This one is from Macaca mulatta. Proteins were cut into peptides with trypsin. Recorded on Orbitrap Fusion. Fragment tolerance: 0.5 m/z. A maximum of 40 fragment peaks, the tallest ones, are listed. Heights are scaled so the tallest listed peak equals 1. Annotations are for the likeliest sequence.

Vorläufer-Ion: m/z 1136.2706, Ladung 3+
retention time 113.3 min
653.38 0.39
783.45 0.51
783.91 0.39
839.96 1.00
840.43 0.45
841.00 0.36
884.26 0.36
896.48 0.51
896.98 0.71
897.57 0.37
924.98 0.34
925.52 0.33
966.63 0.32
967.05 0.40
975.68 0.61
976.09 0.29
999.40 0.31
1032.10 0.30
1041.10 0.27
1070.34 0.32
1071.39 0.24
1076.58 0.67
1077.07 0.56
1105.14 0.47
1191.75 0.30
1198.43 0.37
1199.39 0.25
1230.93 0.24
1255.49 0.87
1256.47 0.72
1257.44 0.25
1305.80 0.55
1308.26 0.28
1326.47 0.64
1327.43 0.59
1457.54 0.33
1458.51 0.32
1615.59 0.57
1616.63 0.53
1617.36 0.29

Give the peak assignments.
884.26 → y(6)
999.40 → y(7)
1070.34 → y(8)
1198.43 → y(10)
1255.49 → y(11)
1326.47 → y(12)
1457.54 → y(13)
1615.59 → y(15)
1191.75 → b(5)
1305.80 → b(6)
653.38 → b(6)²⁺
783.45 → b(8)²⁺
839.96 → b(9)²⁺
896.48 → b(10)²⁺
924.98 → b(11)²⁺
975.68 → b(12)²⁺
1041.10 → b(13)²⁺
1076.58 → b(14)²⁺
1105.14 → b(15)²⁺
1071.39 → y(8) iso1
1199.39 → y(10) iso1
1256.47 → y(11) iso1
1327.43 → y(12) iso1
1458.51 → y(13) iso1
1616.63 → y(15) iso1

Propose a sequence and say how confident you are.
1. (tmtpro)-K(tmtpro)VIEINPYLLGTMAGGAADC(cam)SFWER: 99%

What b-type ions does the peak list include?
b5, b6, b8, b9, b10, b11, b12, b13, b14 and b15.

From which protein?
Proteasome subunit beta (PSMB5, G7MX33), residues 92 to 116.

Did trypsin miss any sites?
The missed-cleavage count is 1, with no cut after K1.